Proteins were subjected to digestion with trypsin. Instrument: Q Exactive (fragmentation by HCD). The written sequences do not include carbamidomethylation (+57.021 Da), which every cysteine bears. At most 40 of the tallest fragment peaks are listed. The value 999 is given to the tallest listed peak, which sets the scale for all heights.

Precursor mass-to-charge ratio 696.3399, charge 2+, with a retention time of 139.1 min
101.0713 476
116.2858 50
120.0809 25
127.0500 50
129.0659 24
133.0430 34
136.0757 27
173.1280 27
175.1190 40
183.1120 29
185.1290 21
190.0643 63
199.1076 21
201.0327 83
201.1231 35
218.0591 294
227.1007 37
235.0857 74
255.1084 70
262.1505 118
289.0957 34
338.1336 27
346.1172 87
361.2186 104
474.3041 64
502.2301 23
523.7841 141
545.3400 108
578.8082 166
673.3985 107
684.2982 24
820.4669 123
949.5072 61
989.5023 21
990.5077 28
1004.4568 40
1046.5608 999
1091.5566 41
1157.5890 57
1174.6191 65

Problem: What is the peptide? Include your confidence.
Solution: GCQPEFQALVSR
Confidence: confident, 99%

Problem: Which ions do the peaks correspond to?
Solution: y_9 1046.56 | imm. Q 101.07 | b_2 218.06 | y_10-H2O++ 578.81 | y_9++ 523.78 | y_7 820.47 | y_2 262.15 | y_5 545.34 | y_6 673.40 | y_3 361.22 | b_3 346.12 | y_10 1174.62 | y_4 474.30 | a_2 190.06 | y_8 949.51 | y_10-NH3 1157.59 | y_1 175.12 | internal PE 227.10 | internal CQ 289.10 | imm. C(cam) 133.04 | imm. F 120.08 | internal QPEF 502.23 | internal PE-CO 199.11 | internal AL 185.13

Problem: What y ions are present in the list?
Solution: y1, y2, y3, y4, y5, y6, y7, y8, y9 and y10.